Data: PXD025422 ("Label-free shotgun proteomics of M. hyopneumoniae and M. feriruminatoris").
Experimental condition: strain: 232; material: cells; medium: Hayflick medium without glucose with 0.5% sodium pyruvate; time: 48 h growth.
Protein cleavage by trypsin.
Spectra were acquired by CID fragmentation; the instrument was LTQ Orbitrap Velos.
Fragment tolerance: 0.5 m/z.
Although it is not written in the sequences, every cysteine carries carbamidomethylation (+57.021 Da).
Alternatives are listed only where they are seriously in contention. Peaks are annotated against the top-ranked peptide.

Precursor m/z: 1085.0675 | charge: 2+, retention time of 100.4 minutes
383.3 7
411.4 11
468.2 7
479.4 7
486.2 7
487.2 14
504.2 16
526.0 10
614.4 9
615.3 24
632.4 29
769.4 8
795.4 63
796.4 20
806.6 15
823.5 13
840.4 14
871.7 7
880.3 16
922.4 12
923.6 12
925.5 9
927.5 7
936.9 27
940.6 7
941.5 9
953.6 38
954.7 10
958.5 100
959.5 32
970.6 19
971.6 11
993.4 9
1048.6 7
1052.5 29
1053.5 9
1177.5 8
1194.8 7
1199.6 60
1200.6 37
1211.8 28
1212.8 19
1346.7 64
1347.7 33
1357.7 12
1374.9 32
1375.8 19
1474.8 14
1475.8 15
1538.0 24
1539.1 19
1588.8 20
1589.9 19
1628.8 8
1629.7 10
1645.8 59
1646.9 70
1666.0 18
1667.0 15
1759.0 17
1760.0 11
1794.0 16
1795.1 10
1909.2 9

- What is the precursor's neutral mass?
  Taking the proton mass 1.00728 off the m/z and then multiplying by 2 gives 2168.120 Da.

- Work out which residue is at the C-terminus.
  Lysine (K)

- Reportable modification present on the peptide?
  No modification to report.

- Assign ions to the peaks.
  383.3: a4+; 411.4: b4+; 486.2: y4-H2O+; 487.2: y4-NH3+; 504.2: y4+; 614.4: y5-H2O+; 615.3: y5-NH3+; 632.4: y5+; 795.4: y6+; 796.4: y6+ M+1; 806.6: b8-NH3+; 823.5: b8+ or y13++; 880.3: y14++; 927.5: y15-H2O++; 940.6: y7-H2O+; 941.5: y7-NH3+; 953.6: b9-NH3+; 954.7: b9-NH3+ M+1; 958.5: y7+; 959.5: y7+ M+1; 970.6: b9+; 971.6: b9+ M+1; 993.4: y16++; 1194.8: b11-NH3+; 1199.6: y9+; 1200.6: y9+ M+1; 1211.8: b11+; 1212.8: b11+ M+1; 1346.7: y10+; 1347.7: y10+ M+1; 1357.7: b12-NH3+; 1374.9: b12+; 1375.8: b12+ M+1; 1474.8: y11+; 1475.8: y11+ M+1; 1538.0: b13+; 1539.1: b13+ M+1; 1588.8: y12+; 1589.9: y12+ M+1; 1628.8: y13-NH3+; 1645.8: y13+; 1646.9: y13+ M+1; 1666.0: b14+; 1667.0: b14+ M+1; 1759.0: y14+; 1760.0: y14+ M+1; 1794.0: b15+; 1795.1: b15+ M+1

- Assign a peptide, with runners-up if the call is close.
  LAILLGNQFIQYYQQNDK
Confidence: very strong

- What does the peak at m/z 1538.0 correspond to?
  The annotation at m/z 1538.0 is b13+, which stands for the first 13 residues (LAILLGNQFIQYY), charge 1+.

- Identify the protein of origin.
  Uncharacterized protein (mhp493, Q600G2, Mesomycoplasma hyopneumoniae), residues 1107 to 1124.

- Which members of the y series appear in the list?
  y4, y5, y6, y7, y9, y10, y11, y12, y13, y14 and y16.

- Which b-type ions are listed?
  b4, b9, b11, b12, b13, b14 and b15.